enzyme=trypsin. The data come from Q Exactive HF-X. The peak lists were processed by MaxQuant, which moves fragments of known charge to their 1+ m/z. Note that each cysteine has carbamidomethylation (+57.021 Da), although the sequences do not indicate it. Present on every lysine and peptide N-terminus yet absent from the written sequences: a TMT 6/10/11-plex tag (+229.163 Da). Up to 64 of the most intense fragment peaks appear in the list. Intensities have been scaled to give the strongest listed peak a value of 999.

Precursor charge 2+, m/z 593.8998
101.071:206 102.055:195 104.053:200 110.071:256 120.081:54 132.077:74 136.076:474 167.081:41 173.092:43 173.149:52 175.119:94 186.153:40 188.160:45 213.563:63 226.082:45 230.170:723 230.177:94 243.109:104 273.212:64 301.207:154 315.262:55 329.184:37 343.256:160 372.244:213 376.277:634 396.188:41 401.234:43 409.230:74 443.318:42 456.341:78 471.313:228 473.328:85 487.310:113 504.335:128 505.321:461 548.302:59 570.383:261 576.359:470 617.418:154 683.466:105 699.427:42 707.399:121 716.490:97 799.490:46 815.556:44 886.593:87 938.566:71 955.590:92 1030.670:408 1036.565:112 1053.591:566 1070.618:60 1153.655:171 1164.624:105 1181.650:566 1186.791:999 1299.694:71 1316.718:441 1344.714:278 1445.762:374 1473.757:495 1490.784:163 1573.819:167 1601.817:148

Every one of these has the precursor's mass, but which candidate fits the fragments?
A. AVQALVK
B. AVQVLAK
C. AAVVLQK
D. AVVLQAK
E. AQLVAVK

Chosen: C (AAVVLQK). Matched fragment ions of the b and y series: 3 for A, 3 for B, 11 for C, 3 for D and 3 for E.

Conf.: high, 99%
Assignments:
prec 1186.791
intact tag 230.170
y1 376.277
b4 570.383
b3 471.313
b2 372.244
imm Q 101.071
b1 301.207
y3 617.418
y2 504.335
y2-NH3 487.310
b5 683.466
y4 716.490
y6 886.593
a1 273.212
y5 815.556
a3 443.318